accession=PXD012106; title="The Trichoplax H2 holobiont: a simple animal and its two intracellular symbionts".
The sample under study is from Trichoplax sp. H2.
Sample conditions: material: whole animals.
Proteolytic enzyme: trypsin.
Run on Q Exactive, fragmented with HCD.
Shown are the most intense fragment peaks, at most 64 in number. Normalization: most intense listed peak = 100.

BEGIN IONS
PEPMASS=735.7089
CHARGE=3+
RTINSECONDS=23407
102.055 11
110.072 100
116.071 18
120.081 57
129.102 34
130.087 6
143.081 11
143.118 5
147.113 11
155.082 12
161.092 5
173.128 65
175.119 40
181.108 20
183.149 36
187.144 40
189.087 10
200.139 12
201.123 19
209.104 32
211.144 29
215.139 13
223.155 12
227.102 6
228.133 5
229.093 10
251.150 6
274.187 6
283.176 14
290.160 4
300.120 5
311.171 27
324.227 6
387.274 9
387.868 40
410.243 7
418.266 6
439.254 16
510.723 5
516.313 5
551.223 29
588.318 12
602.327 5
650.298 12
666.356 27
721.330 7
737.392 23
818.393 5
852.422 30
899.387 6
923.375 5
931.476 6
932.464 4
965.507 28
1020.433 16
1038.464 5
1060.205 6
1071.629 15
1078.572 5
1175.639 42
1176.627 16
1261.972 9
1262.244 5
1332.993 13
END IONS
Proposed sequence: NNNSESVATLPLLDAGSFTVR
Est. probability: 0.90
Also possible: none found
Chemical formula: C94H153N27O34; Precursor mass error: -1.1 ppm; Intensity explained: 28%; Backbone bonds with an ion: 8 of 20; Protein match: Myb-like domain-containing protein (TRIADDRAFT_51630, B3RK55); Order not fixed by the main ion series: N3-L10, P11-L12, G16-T19
Peaks accounted for:
| m/z | ion |
|---|---|
| 102.055 | Imm-E |
| 120.081 | Imm-F |
| 175.119 | y1 |
| 229.093 | b2 |
| 274.187 | y2 |
| 324.227 | int. LPL |
| 439.254 | int. PLLD |
| 588.318 | y11(2+) |
| 666.356 | y6 |
| 737.392 | y7 |
| 852.422 | y8 |
| 899.387 | b9-18 |
| 965.507 | y9 |
| 1175.639 | y11 |